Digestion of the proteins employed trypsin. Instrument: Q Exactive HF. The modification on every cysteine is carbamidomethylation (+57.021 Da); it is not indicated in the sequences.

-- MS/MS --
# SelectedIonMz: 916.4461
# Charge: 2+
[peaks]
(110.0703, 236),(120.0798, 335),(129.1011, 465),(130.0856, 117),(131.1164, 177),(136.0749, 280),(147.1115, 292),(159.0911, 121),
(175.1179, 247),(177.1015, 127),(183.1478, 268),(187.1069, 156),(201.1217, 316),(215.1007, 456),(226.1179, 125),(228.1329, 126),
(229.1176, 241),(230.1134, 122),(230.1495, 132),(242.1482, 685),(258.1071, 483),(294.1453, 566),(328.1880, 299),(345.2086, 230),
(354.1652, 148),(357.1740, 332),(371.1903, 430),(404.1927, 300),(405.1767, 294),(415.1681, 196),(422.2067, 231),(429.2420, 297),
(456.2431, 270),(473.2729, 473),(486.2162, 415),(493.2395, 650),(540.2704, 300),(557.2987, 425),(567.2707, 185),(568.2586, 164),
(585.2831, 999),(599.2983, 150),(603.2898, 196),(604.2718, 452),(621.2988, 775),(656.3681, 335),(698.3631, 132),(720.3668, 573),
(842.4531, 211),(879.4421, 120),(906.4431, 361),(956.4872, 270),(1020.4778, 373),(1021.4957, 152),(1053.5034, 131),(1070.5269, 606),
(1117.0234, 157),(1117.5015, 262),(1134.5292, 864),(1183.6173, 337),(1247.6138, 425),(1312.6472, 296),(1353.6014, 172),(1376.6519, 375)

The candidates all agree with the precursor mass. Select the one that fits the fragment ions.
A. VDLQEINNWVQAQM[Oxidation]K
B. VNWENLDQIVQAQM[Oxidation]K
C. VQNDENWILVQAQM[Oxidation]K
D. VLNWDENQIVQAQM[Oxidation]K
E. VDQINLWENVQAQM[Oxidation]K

A, i.e. VDLQEINNWVQAQM[Oxidation]K. Number of matched b and y ions: 16 for A, 6 for B, 7 for C, 6 for D and 9 for E.

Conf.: strong
Fragment annotation: 585.28 b5, 1134.53 y9, 621.30 y5, 242.15 internal LQ, 493.24 y4, 1070.53 y9-64, 720.37 y6, 294.15 y2, 258.11 internal QE, 129.10 y1-18, 215.10 b2, 604.27 y5-17, 371.19 internal LQE, 1247.61 y10, 557.30 y5-64, 486.22 internal DLQE, 1376.65 y11, 1020.48 y8, 906.44 y7, 1183.62 y10-64, 656.37 y6-64, 357.17 internal DLQ, 201.12 internal DL-28, 404.19 y3-18, 328.19 b3, 429.24 y4-64, 1312.65 y11-64, 405.18 y3-17, 147.11 y1, 456.24 b4, 956.49 y8-64, 1117.50 y9-17, 229.12 internal DL, 422.21 y3, 415.17 internal NNW, 567.27 b5-18, 568.26 b5-17, 187.11 a2, 698.36 b6, 230.15 y2-64, 228.13 internal IN, 230.11 internal QE-28, 159.09 W immonium, 130.09 y1-17